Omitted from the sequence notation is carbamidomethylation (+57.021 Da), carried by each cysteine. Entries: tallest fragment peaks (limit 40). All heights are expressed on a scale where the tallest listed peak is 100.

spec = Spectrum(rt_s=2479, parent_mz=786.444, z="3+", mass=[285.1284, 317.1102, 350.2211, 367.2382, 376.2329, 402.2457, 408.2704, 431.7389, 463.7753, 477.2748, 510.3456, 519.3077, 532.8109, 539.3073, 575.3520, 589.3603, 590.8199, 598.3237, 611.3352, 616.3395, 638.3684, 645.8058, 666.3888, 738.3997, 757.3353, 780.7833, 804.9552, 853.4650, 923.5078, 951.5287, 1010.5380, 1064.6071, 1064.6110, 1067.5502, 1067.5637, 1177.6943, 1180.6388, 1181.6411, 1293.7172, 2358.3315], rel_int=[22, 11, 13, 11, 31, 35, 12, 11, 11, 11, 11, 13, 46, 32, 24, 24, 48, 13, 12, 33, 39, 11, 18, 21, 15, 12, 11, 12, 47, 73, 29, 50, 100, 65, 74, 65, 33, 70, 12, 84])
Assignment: LAPLRDEGVLIIGSGDIVHNLR
Conf.: secure, 99%
Could also be: none
Modifications: none
Chemical formula: C104H177N31O31
Matched intensity: 59%
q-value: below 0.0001
Source protein: Dioxygenase (CCNA_03053, A0A0H3CAM4)
Organism: Caulobacter vibrioides
Peaks accounted for: int. GSGD = 317.11; int. IVH = 350.22; y6^2+ = 376.23; y3 = 402.25; b10^2+ = 532.81; y4 = 539.31; b11^2+ = 589.36; y11^2+ = 590.82; y5 = 638.37; b6 = 666.39; p-NH3^3+ = 780.78; y8 = 923.51; b9 = 951.53; y9 = 1010.54; b10 = 1064.61; y10 = 1067.56; b11 = 1177.69; y11 = 1180.64; y12 = 1293.72

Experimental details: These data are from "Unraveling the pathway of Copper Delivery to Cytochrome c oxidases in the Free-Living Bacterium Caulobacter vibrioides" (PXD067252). The sample was prepared from Caulobacter vibrioides NA1000. Conditions of this sample: strain: NA1000; material: whole cells. The enzyme used for digestion was trypsin. Instrument | timsTOF Pro.